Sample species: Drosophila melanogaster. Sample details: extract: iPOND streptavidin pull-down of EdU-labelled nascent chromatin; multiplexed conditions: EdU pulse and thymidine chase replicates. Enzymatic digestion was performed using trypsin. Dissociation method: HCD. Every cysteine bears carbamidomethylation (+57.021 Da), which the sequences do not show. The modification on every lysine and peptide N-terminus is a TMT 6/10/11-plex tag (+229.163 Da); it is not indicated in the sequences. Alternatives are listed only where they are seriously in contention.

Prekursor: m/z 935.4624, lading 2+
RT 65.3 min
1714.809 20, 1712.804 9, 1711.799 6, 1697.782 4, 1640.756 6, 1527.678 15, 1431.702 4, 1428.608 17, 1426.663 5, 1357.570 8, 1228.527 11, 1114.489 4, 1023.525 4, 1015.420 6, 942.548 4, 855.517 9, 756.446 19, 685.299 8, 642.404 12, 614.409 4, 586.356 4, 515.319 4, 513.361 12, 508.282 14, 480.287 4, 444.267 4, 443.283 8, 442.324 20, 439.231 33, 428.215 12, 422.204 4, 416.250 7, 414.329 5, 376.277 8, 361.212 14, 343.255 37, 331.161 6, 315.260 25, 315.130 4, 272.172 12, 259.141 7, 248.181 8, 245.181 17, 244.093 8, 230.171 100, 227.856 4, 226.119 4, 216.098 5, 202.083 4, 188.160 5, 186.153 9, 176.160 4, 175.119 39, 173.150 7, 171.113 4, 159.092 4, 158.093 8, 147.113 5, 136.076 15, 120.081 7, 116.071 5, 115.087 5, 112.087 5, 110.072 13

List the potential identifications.
LVAENVSNEMDYTR
Confidence in the match: 99%
Runners-up: nothing close

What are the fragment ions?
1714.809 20 unknown, 1712.804 9 unknown, 1711.799 6 unknown, 1697.782 4 unknown, 1640.756 6 unknown, 1527.678 15 y13, 1431.702 4 b11, 1428.608 17 y12, 1426.663 5 unknown, 1357.570 8 y11, 1228.527 11 y10, 1114.489 4 y9, 1023.525 4 unknown, 1015.420 6 y8, 942.548 4 b7, 855.517 9 b6, 756.446 19 b5, 685.299 8 y5, 642.404 12 b4, 614.409 4 a4, 586.356 4 unknown, 515.319 4 unknown, 513.361 12 b3, 508.282 14 unknown, 480.287 4 unknown, 444.267 4 unknown, 443.283 8 unknown, 442.324 20 b2, 439.231 33 y3, 428.215 12 unknown, 422.204 4 y3-NH3, 416.250 7 unknown, 414.329 5 a2, 376.277 8 unknown, 361.212 14 unknown, 343.255 37 b1, 331.161 6 unknown, 315.260 25 a1, 315.130 4 int. AEN, 272.172 12 unknown, 259.141 7 y2-NH3, 248.181 8 unknown, 245.181 17 unknown, 244.093 8 int. EN, 230.171 100 tag ion, 227.856 4 unknown, 226.119 4 unknown, 216.098 5 int. EN-CO, 202.083 4 int. SN, 188.160 5 unknown, 186.153 9 unknown, 176.160 4 unknown, 175.119 39 y1, 173.150 7 unknown, 171.113 4 int. VA, 159.092 4 unknown, 158.093 8 y1-NH3, 147.113 5 unknown, 136.076 15 immonium Y, 120.081 7 unknown, 116.071 5 unknown, 115.087 5 unknown, 112.087 5 immonium R-NH3, 110.072 13 unknown